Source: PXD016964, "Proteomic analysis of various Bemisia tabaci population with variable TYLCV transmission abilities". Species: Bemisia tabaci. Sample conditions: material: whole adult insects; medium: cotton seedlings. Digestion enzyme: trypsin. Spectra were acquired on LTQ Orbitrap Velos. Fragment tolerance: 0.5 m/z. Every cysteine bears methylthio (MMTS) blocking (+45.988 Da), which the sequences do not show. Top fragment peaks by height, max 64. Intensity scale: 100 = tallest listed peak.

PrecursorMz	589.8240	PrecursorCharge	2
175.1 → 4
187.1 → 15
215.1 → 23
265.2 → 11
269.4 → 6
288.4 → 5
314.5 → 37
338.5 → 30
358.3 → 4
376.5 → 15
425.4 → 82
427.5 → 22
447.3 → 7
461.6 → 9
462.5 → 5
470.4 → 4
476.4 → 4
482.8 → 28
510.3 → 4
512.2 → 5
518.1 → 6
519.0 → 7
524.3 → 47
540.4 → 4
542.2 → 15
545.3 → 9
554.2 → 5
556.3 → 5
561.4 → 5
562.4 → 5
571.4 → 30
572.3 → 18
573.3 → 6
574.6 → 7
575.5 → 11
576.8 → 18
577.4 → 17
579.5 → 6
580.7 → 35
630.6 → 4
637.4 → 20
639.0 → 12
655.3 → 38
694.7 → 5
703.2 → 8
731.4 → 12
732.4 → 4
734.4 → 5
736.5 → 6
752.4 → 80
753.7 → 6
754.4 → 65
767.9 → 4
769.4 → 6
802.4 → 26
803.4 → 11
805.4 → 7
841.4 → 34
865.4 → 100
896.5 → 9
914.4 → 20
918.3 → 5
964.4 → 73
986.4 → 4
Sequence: DVVIDLVSYR
Assignment confidence: firm
Next best: n/a
PTMs: none
Calculated monoisotopic mass: 1177.6343 Da
Mass error: -0.7 ppm
Bonds covered: 8 of 9
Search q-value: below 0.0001
Protein match: 2-oxoglutarate dehydrogenase complex component E1 (BEMITA_LOCUS5149, A0A9P0F2D5)
Stretches of unproven order: D1-V2
Fragment assignments: 175.1 [y1] | 187.1 [a2] | 215.1 [b2] | 314.5 [b3] | 425.4 [y3] | 482.8 [y8++] | 524.3 [y4] | 542.2 [b5] | 580.7 [precursor-H2O++] | 637.4 [y5] | 655.3 [b6] | 734.4 [y6-H2O] | 736.5 [b7-H2O] | 752.4 [y6] | 754.4 [b7] | 841.4 [b8] | 865.4 [y7] | 964.4 [y8] | 986.4 [b9-H2O]